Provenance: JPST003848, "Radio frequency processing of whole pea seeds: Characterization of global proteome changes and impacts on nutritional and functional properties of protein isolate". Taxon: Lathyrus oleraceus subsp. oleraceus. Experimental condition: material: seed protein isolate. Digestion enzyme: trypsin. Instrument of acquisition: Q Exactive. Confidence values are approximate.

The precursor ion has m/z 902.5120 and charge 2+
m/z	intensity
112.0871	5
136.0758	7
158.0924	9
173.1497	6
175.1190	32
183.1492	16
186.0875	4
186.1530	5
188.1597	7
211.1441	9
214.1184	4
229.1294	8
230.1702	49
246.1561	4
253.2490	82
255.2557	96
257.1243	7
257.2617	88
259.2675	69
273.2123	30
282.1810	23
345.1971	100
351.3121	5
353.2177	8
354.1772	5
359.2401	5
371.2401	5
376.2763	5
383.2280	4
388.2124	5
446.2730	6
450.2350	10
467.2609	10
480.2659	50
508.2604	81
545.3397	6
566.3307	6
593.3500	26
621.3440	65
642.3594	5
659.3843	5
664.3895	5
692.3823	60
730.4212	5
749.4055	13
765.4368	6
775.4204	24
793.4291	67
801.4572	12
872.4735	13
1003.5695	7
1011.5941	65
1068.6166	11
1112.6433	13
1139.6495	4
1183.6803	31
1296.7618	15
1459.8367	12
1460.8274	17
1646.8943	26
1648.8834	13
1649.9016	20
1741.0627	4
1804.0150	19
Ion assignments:
y1+ +R 175.1190
y2+ +A 246.1561
y3+ +L 359.2401
y4+ +S 446.2730
y5+ +V 545.3397
y6+ +N 659.3843
y7+ +A 730.4212
y8+ +A 801.4572
y10+ +PI 1011.5941
y11+ +T 1112.6433
y12+ +A 1183.6803
y13+ +L 1296.7618
y14+ +Y 1459.8367
b1+ +[TMT6plex]-D 345.1971
b2+ +Y 508.2604
b3+ +L 621.3440
b4+ +A 692.3823
b5+ +T 793.4291
b7+ +PI 1003.5695
y1-NH3+ 158.0924
y2-NH3+ 229.1294
y6-NH3+ 642.3594
b5-H2O+ 775.4204
b6-H2O+ 872.4735
a2+ 480.2659
a3+ 593.3500
a4+ 664.3895
a5+ 765.4368
parent+ 1804.0150
internal-PI-CO 183.1492
internal-AN 186.0875
internal-PI 211.1441
internal-NV 214.1184
internal-AAN 257.1243
internal-PIA 282.1810
internal-PIAA 353.2177
internal-LATP 383.2280
internal-PIAAN 467.2609
internal-PIAANV 566.3307
immonium R-NH3 112.0871
immonium Y 136.0758
cleaved tag 230.1702
y14+ 13C 1460.8274
Leading candidate: [TMT6plex]-DYLATPIAANVSLAR
Est. probability: 0.99
Matched intensity: 64%; Bond coverage: 13 of 14; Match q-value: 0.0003; Source protein: Ferritin (KIW84_076769, A0A9D4W0Q4); Observed mass: 1803.009 Da; Order taken from the database: P6-I7